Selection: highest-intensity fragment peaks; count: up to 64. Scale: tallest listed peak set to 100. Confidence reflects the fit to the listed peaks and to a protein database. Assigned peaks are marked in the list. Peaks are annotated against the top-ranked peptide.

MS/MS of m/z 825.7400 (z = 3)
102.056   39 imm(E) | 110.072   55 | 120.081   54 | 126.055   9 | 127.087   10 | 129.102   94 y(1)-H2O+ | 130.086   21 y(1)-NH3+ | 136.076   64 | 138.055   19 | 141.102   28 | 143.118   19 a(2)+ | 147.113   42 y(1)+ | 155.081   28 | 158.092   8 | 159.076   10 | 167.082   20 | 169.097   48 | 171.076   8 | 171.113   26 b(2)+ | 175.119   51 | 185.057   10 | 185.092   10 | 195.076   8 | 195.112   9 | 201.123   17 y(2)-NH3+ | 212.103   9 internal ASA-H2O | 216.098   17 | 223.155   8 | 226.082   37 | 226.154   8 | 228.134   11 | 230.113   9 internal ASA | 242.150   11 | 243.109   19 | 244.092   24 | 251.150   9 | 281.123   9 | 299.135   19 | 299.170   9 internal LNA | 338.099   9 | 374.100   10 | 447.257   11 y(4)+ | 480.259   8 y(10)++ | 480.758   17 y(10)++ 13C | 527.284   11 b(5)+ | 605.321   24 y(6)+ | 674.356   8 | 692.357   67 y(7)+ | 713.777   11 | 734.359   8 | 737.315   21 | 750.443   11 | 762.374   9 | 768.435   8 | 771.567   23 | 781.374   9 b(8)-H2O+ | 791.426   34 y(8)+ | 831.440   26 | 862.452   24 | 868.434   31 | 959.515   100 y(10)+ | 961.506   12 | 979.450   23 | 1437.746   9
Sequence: IGENLNASASSVENEPAVSSATQAK via the M+1 peak
Confidence in the match: 90%
Theoretical neutral mass: 2473.1932 Da; Cleavages seen: 8 of 24; Taxon: Homo sapiens; Stretches of unproven order: I1-G2, E3-L5, N6-E15, P16-A17, S20-A21, T22-A24

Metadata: The sample is from Homo sapiens. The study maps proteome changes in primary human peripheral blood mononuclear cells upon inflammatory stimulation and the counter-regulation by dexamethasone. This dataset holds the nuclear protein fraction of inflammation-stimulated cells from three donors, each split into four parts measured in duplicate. The sample: material: peripheral blood mononuclear cells; treatment: inflammatory stimulation; extract: nuclear proteins; method: Q Exactive LC-MS/MS. Enzyme used for proteolysis: trypsin. Fragmentation by HCD.